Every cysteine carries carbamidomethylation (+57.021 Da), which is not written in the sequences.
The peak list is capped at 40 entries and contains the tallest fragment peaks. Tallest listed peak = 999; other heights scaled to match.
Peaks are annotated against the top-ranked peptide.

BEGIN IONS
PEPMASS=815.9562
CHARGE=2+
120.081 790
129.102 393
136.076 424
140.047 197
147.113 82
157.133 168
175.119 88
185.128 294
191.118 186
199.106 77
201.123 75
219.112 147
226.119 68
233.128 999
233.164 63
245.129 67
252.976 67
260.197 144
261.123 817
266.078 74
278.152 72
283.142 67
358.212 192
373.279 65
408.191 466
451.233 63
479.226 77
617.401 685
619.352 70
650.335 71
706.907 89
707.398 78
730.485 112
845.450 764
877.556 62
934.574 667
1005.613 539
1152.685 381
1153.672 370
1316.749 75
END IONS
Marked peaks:
y(1)+ +K 147.11
y(2)+ +L 260.20
y(3)+ +L 373.28
y(5)+ +PF 617.40
y(6)+ +L 730.49
y(7)+ +F 877.56
y(8)+ +G 934.57
y(9)+ +A 1005.61
y(10)+ +F 1152.69
y(12)++ +PY 706.91
b(2)+ +FA 219.11
b(4)+ +PY 479.23
y(1)-H2O+ 129.10
a(2)+ 191.12
a(4)+ 451.23
int PY-CO 233.13
int PF 245.13
int PY 261.12
int FLP 358.21
int PYF 408.19
imm F 120.08
imm Y 136.08
Top hit: FAPYFAGFLPFLLK [99%]
PTMs: none
Elemental formula: C87H119N15O16
Calculated monoisotopic mass: 1629.8959 Da
Explained intensity: 73%
Cleavages seen: 10 of 13
Species: Nematostella vectensis
Residues whose order the peaks leave open: F1-A2, P3-Y4, P10-F11

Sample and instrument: Sample from Nematostella vectensis. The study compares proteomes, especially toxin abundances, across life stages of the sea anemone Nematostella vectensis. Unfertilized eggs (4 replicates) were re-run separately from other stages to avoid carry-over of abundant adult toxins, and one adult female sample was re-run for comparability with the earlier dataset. For digestion, trypsin was used. The spectra were recorded on Q Exactive. Fragment peaks have been charge-reduced to 1+ wherever their charge could be determined.